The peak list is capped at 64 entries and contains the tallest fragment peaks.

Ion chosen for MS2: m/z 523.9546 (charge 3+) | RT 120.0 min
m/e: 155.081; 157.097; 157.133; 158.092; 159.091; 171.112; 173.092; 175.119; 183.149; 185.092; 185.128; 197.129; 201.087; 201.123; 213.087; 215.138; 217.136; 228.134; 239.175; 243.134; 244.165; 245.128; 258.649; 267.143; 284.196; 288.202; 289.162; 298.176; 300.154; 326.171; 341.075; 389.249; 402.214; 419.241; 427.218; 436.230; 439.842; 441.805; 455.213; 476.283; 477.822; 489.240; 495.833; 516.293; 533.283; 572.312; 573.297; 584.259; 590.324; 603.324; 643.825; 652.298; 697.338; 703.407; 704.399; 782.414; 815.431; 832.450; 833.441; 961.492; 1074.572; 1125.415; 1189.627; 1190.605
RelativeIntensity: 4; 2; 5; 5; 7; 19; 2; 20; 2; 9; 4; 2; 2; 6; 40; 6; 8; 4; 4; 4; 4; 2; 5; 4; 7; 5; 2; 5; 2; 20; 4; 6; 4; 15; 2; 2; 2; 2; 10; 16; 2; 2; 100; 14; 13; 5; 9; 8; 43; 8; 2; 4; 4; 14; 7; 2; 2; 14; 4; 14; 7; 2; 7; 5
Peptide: GLLPDIEEINSTLR
Reliability: 99%
Runners-up: none close
Modifications: none | Explained intensity: 40% | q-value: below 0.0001 | From protein: MJ0042 family finger-like domain protein (SPO0336, Q5LXB6) | Position in protein: 183-196 | Organism: Ruegeria pomeroyi | Measured neutral mass: 1568.842 Da | Order taken from the database: G1-L2, P4-D5
Marked peaks: 158.092 y1-NH3, 171.112 b2, 175.119 y1, 284.196 b3, 288.202 y2, 326.171 int(LPD), 389.249 y3, 455.213 int(PDIE), 476.283 y4, 572.312 y5-H2O, 573.297 y5-NH3, 584.259 int(PDIEE), 590.324 y5, 643.825 y11^2+, 697.338 int(PDIEEI), 703.407 y6, 815.431 y7-NH3, 832.450 y7, 961.492 y8, 1074.572 y9

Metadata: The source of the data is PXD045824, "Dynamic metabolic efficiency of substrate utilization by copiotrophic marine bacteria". The study covers Alteromonas macleodii and Ruegeria pomeroyi DSS-3. The sample: strain: DSS-3; material: cells; medium: acetate. Protease for the digest: trypsin. Note that the instrument was Orbitrap Fusion.